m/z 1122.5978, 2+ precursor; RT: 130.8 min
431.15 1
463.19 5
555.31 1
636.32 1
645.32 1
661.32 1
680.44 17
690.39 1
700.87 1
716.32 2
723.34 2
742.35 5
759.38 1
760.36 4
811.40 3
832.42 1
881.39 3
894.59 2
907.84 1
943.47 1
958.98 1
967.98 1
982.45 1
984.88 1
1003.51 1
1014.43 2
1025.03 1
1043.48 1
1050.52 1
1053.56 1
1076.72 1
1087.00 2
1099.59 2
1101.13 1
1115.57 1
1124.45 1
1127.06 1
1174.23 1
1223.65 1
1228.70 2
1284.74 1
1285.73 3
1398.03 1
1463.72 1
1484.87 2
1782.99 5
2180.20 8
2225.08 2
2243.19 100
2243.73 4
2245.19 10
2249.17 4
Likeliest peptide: M(+15.99)SVQ(+0.98)PTVSLGGFEITPPVVLR [0.80]
Peaks accounted for: {"463.19": "b(4)", "680.44": "y(6)", "742.35": "b(7)-H2O", "760.36": "b(7)", "894.59": "y(8)", "1284.74": "y(12)", "1463.72": "b(14)", "1484.87": "y(14)"}

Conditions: The sample was obtained from Homo sapiens. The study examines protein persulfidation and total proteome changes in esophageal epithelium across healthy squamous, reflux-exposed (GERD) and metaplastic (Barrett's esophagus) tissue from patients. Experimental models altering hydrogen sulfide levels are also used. Experimental condition: material: esophageal biopsy. The protein sample was treated with trypsin for digestion. Instrument | timsTOF Pro 2.